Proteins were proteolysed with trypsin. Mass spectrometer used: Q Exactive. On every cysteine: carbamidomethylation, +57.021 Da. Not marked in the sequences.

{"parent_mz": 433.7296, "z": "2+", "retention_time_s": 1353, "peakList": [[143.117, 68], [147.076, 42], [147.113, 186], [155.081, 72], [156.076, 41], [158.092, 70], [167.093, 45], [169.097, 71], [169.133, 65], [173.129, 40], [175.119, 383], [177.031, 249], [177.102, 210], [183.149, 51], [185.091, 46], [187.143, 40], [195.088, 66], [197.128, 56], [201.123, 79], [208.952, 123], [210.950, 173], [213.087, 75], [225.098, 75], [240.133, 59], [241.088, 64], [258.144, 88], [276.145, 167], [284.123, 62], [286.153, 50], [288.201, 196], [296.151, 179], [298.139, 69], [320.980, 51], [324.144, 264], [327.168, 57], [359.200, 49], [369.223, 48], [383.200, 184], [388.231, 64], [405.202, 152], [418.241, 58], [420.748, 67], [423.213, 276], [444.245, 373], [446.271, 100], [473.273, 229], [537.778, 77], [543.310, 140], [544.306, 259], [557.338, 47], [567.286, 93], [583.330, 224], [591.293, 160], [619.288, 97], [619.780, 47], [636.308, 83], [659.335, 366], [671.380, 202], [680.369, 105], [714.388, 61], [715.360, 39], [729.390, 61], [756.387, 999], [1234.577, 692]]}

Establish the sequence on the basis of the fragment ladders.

The uncharged mass of the precursor at m/z 433.7296 (2+) is 865.445 Da.

For the y series, read from the C-terminus and start from water plus a proton (19.018):
y1 147.113: +128.095 = K
y? 444.245: +297.132 = residues left unassigned
y? 543.310: +99.065 = V
y? 729.390: +186.080 = W
Gap from the last y ion to MH+: 137.06 = H

b ladder as read from the N-terminus, with a proton (1.007) as the base:
b2 324.144: +323.137 = perhaps H + W (order unknown)
b3 423.213: +99.069 = V
b5 591.293: +168.080 = perhaps A + P (order unknown)
Between the last b ion and the whole peptide (MH+ - H2O): 257.15 = perhaps E + K, or R + T (order unknown)

Across the two ladders, b 591.293 to the complement of y 147.113: 129.05 = E

Reading, N- to C-terminus: HWV[168.080 Da]EK (unresolved stretches are given as masses).

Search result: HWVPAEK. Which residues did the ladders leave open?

Gap 168.080 -> PA (168.090)
Calculated mass 865.445 Da; observed 865.445 Da.

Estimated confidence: secure, 99%
Identified fragments:
y1: 147.11
y2-H2O: 258.14
b5++: 296.15
int PAE: 298.14
b2: 324.14
b3-H2O: 405.20
b3: 423.21
y4: 444.25
y5: 543.31
b5: 591.29
y6: 729.39